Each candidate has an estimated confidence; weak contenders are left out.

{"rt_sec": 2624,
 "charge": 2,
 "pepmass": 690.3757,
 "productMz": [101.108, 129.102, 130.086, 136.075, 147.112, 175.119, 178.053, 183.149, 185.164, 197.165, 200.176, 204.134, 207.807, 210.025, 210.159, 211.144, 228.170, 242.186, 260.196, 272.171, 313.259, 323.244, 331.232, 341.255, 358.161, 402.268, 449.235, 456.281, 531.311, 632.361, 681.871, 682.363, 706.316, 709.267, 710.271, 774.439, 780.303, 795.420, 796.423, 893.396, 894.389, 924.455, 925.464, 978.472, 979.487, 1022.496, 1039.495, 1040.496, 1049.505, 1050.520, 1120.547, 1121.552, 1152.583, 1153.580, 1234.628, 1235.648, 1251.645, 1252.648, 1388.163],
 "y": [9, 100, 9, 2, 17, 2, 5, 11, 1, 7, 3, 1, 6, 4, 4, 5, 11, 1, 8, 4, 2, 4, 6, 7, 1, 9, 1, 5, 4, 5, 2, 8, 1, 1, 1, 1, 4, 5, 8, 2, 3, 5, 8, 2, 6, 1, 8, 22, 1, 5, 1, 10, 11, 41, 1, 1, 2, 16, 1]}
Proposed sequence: KVIDEYTEAALK
Probability correct: 0.99
Modifications: none; Molecular formula: C62H102N14O21; Precursor mass error: +1.8 ppm; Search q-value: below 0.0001; Neutral mass: 1378.737 Da; Order not fixed by the main ion series: none
Ions assigned: 129.10 is y(1)-H2O | 147.11 is y(1) | 228.17 is b(2) | 1152.58 is y(10) | 130.09 is y(1)-NH3 | 101.11 is a(1) | 402.27 is y(4) | 1039.50 is y(9) | 260.20 is y(2) | 341.26 is b(3) | 331.23 is y(3) | 795.42 is y(7) | 924.46 is y(8) | 456.28 is b(4) | 632.36 is y(6) | 211.14 is b(2)-NH3 | 210.16 is b(2)-H2O | 323.24 is b(3)-H2O | 531.31 is y(5) | 200.18 is a(2) | 1251.65 is y(11) | 978.47 is b(8) | 136.08 is imm Y | 313.26 is a(3) | 1120.55 is b(10) | 1234.63 is y(11)-NH3 | 358.16 is int(IDE) | 242.19 is y(2)-H2O | 1049.51 is b(9)

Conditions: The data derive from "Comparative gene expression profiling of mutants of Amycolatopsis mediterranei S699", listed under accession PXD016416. Sample source (organism): Amycolatopsis mediterranei S699. Sample conditions: material: cells. Peptides were produced with trypsin as the protease. These spectra were measured on Q Exactive.